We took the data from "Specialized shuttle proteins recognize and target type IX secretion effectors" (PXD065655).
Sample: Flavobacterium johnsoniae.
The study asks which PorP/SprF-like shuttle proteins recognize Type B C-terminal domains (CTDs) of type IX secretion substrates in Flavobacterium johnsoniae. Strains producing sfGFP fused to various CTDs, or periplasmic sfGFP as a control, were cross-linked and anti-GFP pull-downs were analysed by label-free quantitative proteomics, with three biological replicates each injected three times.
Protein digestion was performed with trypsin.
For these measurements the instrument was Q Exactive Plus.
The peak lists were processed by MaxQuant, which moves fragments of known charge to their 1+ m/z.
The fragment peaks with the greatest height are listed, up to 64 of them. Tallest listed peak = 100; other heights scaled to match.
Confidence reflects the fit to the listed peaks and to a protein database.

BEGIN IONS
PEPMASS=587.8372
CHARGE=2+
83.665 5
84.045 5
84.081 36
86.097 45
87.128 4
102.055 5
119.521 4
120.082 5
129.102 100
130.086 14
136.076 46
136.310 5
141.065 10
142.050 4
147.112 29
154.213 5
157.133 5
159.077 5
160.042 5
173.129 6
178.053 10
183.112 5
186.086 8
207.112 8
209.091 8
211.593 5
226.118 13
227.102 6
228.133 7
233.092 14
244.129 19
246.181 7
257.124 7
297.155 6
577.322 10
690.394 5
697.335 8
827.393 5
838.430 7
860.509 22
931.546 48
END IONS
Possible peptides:
1. DKAGLITTEVK - firm
Mods: none
Molecular formula: C51H91N13O18
Theoretical neutral mass: 1173.6605 Da
Precursor error: -0.6 ppm
Bonds covered: 5 of 10
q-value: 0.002
Organism: Flavobacterium johnsoniae
Precursor neutral mass: 1173.660 Da
Order not shown by the fragments: D1-K2, G4-I6, T7-E9
Ions assigned: 84.045 (imm(E-H2O)), 84.081 (imm(K-NH3)), 86.097 (imm(L/I)), 102.055 (imm(E)), 129.102 (y1-H2O), 130.086 (y1-NH3), 147.112 (y1), 226.118 (b2-H2O), 227.102 (b2-NH3), 244.129 (b2), 246.181 (y2), 297.155 (b3-H2O), 577.322 (y5), 860.509 (y8), 931.546 (y9)